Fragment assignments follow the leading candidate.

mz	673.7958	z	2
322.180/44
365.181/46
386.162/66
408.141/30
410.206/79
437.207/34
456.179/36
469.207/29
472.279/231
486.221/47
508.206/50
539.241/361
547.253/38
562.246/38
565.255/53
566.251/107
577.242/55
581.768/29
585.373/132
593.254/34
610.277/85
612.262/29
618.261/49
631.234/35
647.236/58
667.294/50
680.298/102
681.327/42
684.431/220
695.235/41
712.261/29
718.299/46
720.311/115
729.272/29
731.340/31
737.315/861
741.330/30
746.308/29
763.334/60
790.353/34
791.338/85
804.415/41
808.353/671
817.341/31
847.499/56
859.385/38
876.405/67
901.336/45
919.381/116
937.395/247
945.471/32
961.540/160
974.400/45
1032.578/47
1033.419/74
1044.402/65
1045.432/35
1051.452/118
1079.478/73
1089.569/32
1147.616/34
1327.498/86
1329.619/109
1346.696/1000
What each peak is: y2 = 322.180; y3 = 437.207; y4 = 566.251; y5 = 680.298; y6 = 737.315; y7 = 808.353; y8 = 937.395; y8++ = 469.207; y9 = 1051.452; b4 = 410.206; b5 = 539.241; b6 = 610.277; b7 = 667.294; y7-H2O = 790.353; y7-NH3 = 791.338; y8-H2O = 919.381; y9-H2O = 1033.419; b6-NH3 = 593.254; b8-H2O = 763.334; int(ANEA) = 386.162
Rank 1: (-17.03)-QLANEAGNEDFR
ID confidence: very high, 99%
Alternatives: none
Modifications: cyclisation to pyroglutamate on the N-terminus
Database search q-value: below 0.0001
Protein match: Electron transfer flavoprotein-ubiquinone oxidoreductase (PDIGIT_LOCUS13152, A0A9W4US61)
Protein positions: 106-117
Organism: Periconia digitata
Measured neutral mass: 1345.577 Da
Stretches of unproven order: Q1-A3, F11-R12

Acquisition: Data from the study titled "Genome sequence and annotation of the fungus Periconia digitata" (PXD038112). Sample species: Periconia digitata. Recorded for this sample: strain: Y3 (CNCM I-4278); material: mycelium. The sample was digested using trypsin. Mass spectrometer: timsTOF Pro.